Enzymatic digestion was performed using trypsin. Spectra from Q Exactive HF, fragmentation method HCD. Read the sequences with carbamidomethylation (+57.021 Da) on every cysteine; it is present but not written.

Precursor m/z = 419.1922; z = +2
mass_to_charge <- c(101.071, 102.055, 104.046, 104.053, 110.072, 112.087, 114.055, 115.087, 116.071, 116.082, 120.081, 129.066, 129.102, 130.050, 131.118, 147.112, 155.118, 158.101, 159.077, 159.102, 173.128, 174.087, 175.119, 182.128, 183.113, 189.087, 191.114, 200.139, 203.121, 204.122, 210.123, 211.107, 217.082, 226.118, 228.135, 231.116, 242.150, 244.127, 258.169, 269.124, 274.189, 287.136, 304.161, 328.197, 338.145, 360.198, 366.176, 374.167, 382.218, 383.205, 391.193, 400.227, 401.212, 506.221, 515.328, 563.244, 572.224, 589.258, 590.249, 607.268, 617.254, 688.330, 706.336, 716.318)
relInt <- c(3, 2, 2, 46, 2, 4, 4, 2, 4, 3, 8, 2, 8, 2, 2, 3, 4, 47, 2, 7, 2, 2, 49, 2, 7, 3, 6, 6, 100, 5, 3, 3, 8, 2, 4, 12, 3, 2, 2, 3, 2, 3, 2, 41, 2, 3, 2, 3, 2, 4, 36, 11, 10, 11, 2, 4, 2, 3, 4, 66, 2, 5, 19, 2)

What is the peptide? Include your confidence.
MVTDSER
Assignment confidence: 99%

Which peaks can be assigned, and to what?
[(175.119, "y1"), (304.161, "y2"), (391.193, "y3"), (506.221, "y4"), (607.268, "y5"), (706.336, "y6"), (231.116, "b2"), (287.136, "y2-NH3"), (374.167, "y3-NH3"), (589.258, "y5-H2O"), (688.330, "y6-H2O"), (203.121, "a2"), (189.087, "internal TD-CO"), (217.082, "internal TD"), (102.055, "imm. E"), (104.053, "imm. M"), (112.087, "imm. R-NH3")]

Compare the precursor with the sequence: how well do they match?
Calculation gives m/z 419.1922, hence an error of 0.0 ppm.

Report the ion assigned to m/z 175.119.
mz=175.119; ion=y1; description=the last residue (R), charge 1+